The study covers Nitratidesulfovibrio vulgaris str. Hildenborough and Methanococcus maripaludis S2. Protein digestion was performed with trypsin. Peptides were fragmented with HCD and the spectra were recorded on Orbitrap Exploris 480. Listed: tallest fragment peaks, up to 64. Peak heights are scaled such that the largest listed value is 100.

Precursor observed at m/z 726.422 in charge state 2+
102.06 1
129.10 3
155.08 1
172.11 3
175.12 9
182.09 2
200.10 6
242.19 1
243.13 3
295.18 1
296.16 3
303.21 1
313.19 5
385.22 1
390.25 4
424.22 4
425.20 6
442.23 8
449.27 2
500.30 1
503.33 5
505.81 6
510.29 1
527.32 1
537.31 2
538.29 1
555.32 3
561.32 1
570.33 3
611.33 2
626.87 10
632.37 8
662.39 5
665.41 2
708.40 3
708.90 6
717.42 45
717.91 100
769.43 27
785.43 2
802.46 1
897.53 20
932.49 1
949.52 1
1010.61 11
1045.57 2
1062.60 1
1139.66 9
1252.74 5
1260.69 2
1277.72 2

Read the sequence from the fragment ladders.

At charge 2+, a precursor m/z of 726.422 gives a neutral mass of 1450.829 Da.

y series, C-terminal end first, starting from the mass of water plus a proton (19.018):
y1 175.12: +156.10 = R
y2 303.21: +128.09 = K
y3 390.25: +87.04 = S
y4 503.33: +113.08 = L/I
y5 632.37: +129.04 = E
y6 769.43: +137.06 = H
y7 897.53: +128.10 = K
y8 1010.61: +113.08 = L/I
y9 1139.66: +129.05 = E
y10 1252.74: +113.08 = L/I
Remainder from the last y ion to MH+: 199.10 = tentatively A + Q, order unknown

Starting from a proton (1.007), the b series reads from the N-terminus:
b2 200.10: +199.09 = tentatively A + Q, order unknown
b3 313.19: +113.09 = L/I
b4 442.23: +129.04 = E
b5 555.32: +113.09 = L/I
b? 949.52: +394.20 = a stretch that the mass alone does not identify
b? 1062.60: +113.08 = L/I
b? 1277.72: +215.12 = tentatively K + S, order unknown
From the final b ion to the full peptide (MH+, water subtracted): 156.11 = R

That gives [gap 199.09]LELKHELSKR; these steps do not settle the rest. I and L are not distinguished.

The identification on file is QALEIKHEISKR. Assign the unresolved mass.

199.09: QA, 199.096 by calculation
Total: 1450.826 Da calculated, 1450.829 Da from the precursor.

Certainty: 99%
Peak assignments: [(102.06, "imm E"), (172.11, "a2"), (175.12, "y1"), (182.09, "b2-H2O"), (200.10, "b2"), (242.19, "int IK"), (243.13, "int LE"), (295.18, "b3-H2O"), (296.16, "b3-NH3"), (303.21, "y2"), (313.19, "b3"), (385.22, "y6^2+"), (390.25, "y3"), (424.22, "b4-H2O"), (425.20, "b4-NH3"), (442.23, "b4"), (449.27, "y7^2+"), (503.33, "y4"), (505.81, "y8^2+"), (527.32, "a5"), (537.31, "b5-H2O"), (538.29, "b5-NH3"), (555.32, "b5"), (561.32, "y9-H2O^2+"), (570.33, "y9^2+"), (626.87, "y10^2+"), (632.37, "y5"), (662.39, "y11^2+"), (665.41, "b6-H2O"), (717.42, "precursor-H2O^2+"), (717.91, "precursor-NH3^2+"), (769.43, "y6"), (802.46, "b7-H2O"), (897.53, "y7"), (932.49, "b8-NH3"), (949.52, "b8"), (1010.61, "y8"), (1045.57, "b9-NH3"), (1062.60, "b9"), (1139.66, "y9"), (1252.74, "y10"), (1260.69, "b11-NH3"), (1277.72, "b11")]